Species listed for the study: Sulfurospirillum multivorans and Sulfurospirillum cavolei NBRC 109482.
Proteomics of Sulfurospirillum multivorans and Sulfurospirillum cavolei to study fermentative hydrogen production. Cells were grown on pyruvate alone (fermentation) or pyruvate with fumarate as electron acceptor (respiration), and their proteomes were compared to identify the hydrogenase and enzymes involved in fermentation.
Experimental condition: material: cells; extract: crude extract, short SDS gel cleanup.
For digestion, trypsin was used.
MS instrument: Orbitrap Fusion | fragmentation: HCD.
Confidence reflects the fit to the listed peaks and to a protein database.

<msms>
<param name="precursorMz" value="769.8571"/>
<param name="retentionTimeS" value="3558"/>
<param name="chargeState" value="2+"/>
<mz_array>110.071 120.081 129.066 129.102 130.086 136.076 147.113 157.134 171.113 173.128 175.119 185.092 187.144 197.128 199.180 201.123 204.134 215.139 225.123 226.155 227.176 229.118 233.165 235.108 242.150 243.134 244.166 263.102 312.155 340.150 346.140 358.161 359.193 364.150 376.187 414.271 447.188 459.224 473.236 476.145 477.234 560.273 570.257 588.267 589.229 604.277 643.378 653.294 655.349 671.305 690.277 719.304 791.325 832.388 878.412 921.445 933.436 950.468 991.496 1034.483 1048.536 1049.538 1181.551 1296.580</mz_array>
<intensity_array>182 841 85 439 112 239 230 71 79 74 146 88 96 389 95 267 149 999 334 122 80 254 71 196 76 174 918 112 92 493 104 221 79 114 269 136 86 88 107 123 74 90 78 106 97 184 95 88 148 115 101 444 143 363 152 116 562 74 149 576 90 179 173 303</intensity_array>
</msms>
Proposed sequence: EIDFTTIDMNDPK
Probability correct: 0.99
Other contenders: nothing close
Modified residues: none
Precursor mass error: +1.7 ppm
Matched intensity: 70%
Backbone bonds with an ion: 11 of 12
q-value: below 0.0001
Taxon: Sulfurospirillum multivorans
Observed mass: 1537.700 Da
Peak labels: 120.081 Imm-F | 129.102 y1-18 | 130.086 y1-17 | 147.113 y1 | 201.123 int ID-28 | 215.139 a2 | 225.123 b2-18 | 226.155 y2-18 | 229.118 int ID | 235.108 int DF-28 | 243.134 b2 | 244.166 y2 | 263.102 int DF | 340.150 b3-18 | 346.140 int DFT-18 | 358.161 b3 | 359.193 y3 | 364.150 int DFT | 376.187 int IDF | 473.236 y4 | 476.145 int DMND | 477.234 int IDFT | 588.267 b5-18 | 604.277 y5 | 719.304 y6 | 832.388 y7 | 933.436 y8 | 1034.483 y9 | 1181.551 y10 | 1296.580 y11